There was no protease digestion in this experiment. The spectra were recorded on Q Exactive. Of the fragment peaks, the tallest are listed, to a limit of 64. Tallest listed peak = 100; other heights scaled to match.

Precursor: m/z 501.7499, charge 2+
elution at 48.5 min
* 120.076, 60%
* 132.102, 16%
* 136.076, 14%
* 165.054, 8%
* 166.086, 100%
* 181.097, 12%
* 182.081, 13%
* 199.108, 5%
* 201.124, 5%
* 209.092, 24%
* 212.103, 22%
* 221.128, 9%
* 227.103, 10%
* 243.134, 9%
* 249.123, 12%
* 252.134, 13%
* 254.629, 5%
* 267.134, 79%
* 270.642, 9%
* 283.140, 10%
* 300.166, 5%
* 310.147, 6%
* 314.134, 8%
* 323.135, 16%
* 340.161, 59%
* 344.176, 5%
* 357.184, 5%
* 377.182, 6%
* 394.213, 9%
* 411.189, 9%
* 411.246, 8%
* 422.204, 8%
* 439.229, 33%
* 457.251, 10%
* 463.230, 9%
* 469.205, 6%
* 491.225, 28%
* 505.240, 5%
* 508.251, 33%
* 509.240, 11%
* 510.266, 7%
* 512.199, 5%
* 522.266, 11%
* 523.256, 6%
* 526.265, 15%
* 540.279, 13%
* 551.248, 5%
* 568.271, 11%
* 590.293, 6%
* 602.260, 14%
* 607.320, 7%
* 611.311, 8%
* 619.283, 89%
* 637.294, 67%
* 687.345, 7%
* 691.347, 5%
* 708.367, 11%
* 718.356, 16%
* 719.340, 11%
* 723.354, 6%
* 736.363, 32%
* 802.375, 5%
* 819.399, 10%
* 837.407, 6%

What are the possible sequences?
EPAPNQVTF
Match probability: 99%

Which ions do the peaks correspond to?
166.086,y1+
199.108,a2+
201.124,int. VT
209.092,b2-H2O+
212.103,int. PN
227.103,b2+
249.123,y2-H2O+
267.134,y2+
283.140,int. APN
340.161,int. PNQ
377.182,b4-H2O+
439.229,int. PNQV
491.225,b5-H2O+
508.251,int. PAPNQ
509.240,b5+
540.279,int. PNQVT
590.293,y5-H2O+
607.320,int. PAPNQV
619.283,b6-H2O+
637.294,b6+
687.345,y6-H2O+
708.367,a7+
718.356,b7-H2O+
719.340,b7-NH3+
736.363,b7+
819.399,b8-H2O+
837.407,b8+

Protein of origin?
E3 ubiquitin-protein ligase UBR3 (UBR3, Q6ZT12), residues 622 to 630.

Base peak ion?
The peak at m/z 166.086 is y1+: the last residue (F), charge 1+.

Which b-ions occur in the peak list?
b2, b5, b6, b7 and b8.